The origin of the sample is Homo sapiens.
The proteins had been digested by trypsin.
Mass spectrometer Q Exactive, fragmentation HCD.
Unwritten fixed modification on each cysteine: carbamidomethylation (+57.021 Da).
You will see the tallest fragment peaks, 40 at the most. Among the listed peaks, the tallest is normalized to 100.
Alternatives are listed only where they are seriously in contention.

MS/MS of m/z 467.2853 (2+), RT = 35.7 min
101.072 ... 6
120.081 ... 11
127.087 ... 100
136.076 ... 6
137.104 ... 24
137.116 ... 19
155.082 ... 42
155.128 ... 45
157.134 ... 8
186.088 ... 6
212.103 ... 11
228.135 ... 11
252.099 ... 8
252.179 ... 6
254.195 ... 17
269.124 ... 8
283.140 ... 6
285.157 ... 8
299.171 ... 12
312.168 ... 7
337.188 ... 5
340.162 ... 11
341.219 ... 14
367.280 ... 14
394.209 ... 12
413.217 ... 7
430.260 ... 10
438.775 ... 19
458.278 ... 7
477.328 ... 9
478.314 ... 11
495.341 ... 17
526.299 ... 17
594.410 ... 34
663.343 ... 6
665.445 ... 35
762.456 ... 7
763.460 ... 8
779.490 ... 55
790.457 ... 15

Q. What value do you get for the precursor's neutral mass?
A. The calculation (m/z − 1.00728) × 2 returns 932.556 Da.

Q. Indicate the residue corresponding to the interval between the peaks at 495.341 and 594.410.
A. The spacing of 99.069 matches valine (V), whose residue mass is 99.068.

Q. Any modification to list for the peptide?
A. Yes; a heavy SILAC label on K9.

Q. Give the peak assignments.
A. {"155.128": "y1", "254.195": "y2", "367.280": "y3", "495.341": "y4", "594.410": "y5", "665.445": "y6", "779.490": "y7", "438.775": "y8^2", "155.082": "b2", "269.124": "b3", "340.162": "b4", "137.116": "y1-H2O", "477.328": "y4-H2O", "478.314": "y4-NH3", "762.456": "y7-NH3", "430.260": "y8-NH3^2", "252.099": "b3-NH3", "663.343": "b7-NH3", "127.087": "a2", "312.168": "a4", "458.278": "precursor-H2O^2", "186.088": "internal NA", "212.103": "internal PN", "228.135": "internal VQ", "283.140": "internal PNA", "285.157": "internal NAV", "299.171": "internal AVQ", "341.219": "internal VQL", "413.217": "internal NAVQ", "101.072": "Q immonium"}

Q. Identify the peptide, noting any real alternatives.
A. GPNAVQLVK[Label:13C(6)15N(2)] (0.99)

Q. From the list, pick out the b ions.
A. b2, b3 and b4.

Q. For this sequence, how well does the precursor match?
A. Theoretical m/z 467.2840; mass error +2.8 ppm.

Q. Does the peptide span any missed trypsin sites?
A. No, none.